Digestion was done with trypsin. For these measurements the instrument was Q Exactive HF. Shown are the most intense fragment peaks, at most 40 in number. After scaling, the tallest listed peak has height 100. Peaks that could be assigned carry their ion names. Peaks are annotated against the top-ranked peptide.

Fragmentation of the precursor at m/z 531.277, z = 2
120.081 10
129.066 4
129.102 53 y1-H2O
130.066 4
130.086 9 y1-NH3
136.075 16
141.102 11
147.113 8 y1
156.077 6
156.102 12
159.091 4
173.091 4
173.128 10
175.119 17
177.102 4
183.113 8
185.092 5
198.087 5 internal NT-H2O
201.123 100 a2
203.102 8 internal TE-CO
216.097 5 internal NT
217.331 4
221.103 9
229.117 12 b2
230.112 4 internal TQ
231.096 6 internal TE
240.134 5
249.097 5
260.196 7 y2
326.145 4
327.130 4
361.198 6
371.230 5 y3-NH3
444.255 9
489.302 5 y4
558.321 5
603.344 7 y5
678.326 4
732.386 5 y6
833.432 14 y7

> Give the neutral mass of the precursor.
Mass (neutral) 1060.539 Da, computed as (m/z − 1.00728) × 2.

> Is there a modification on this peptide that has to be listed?
No, none to report.

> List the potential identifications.
1. DITENTQLK, 99%

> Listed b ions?
b2.

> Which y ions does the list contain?
y1, y2, y4, y5, y6 and y7.

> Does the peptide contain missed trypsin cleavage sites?
The peptide contains none.

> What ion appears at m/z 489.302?
You are looking at y4 at m/z 489.302, which corresponds to the last 4 residues (TQLK), charge 1+.